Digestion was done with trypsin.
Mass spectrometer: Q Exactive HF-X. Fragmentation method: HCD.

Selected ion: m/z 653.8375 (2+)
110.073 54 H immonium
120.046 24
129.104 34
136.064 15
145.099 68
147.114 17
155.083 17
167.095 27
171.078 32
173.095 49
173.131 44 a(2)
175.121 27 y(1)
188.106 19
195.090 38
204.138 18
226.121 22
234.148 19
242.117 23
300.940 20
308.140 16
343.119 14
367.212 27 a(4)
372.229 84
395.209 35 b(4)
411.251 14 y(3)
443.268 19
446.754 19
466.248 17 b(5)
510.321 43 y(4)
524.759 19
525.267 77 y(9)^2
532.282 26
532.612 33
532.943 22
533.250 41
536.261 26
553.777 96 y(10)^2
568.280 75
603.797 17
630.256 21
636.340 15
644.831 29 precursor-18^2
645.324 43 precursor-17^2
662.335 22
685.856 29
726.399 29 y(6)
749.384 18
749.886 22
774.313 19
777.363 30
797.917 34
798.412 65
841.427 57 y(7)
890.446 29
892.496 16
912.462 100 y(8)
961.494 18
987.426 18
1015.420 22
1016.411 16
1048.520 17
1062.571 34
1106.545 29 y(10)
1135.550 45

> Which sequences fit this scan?
SIGHADTDVHVR, probability 99%

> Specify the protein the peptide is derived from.
Universal stress protein (KII88_04510, A0AB35FYZ2, Leuconostoc gelidum), residues 75 to 86.

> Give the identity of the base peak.
The ion y(8) accounts for m/z 912.462: the last 8 residues (ADTDVHVR), charge 1+.